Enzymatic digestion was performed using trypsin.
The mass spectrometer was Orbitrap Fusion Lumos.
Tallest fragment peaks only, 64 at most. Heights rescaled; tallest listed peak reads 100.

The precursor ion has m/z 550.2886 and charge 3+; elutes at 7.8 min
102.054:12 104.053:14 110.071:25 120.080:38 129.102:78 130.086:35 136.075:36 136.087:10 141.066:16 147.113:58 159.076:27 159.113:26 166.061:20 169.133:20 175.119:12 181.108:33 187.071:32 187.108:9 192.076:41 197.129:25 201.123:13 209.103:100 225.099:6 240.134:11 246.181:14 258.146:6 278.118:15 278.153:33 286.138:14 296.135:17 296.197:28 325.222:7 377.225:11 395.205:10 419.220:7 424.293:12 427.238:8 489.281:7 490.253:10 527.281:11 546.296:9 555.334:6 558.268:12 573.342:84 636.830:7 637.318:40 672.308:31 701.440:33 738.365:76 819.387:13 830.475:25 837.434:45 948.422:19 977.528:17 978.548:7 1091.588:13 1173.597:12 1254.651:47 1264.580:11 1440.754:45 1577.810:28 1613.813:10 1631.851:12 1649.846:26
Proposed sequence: AHSVYNFEKPVVMK
How sure: secure, 99%
Modified residues: none
Formula: C76H117N19O20S
Calculated monoisotopic mass: 1647.8443 Da
Precursor error: -0.2 ppm
Stretches of unproven order: P10-V11
Explained peaks:
102.054 12 imm E
104.053 14 imm M
110.071 25 imm H
120.080 38 imm F
129.102 78 y1-H2O
130.086 35 y1-NH3
136.075 36 imm Y
136.087 10 unknown
141.066 16 unknown
147.113 58 y1
159.076 27 unknown
159.113 26 int SV-CO
166.061 20 unknown
169.133 20 int PV-CO
175.119 12 unknown
181.108 33 a2
187.071 32 unknown
187.108 9 int SV
192.076 41 unknown
197.129 25 int PV
201.123 13 unknown
209.103 100 b2
225.099 6 int HS
240.134 11 int EK-H2O
246.181 14 unknown
258.146 6 int EK
278.118 15 unknown
278.153 33 y2
286.138 14 unknown
296.135 17 b3
296.197 28 int PVV
325.222 7 int KPV
377.225 11 y3
395.205 10 b4
419.220 7 unknown
424.293 12 int KPVV
427.238 8 int PVVM
489.281 7 y8++
490.253 10 unknown
527.281 11 unknown
546.296 9 y9++
555.334 6 unknown
558.268 12 b5
573.342 84 y5
636.830 7 b11++
637.318 40 unknown
672.308 31 b6
701.440 33 y6
738.365 76 unknown
819.387 13 b7
830.475 25 y7
837.434 45 unknown
948.422 19 b8
977.528 17 unknown
978.548 7 unknown
1091.588 13 y9
1173.597 12 unknown
1254.651 47 y10
1264.580 11 unknown
1440.754 45 y12
1577.810 28 y13
1613.813 10 unknown
1631.851 12 unknown
1649.846 26 unknown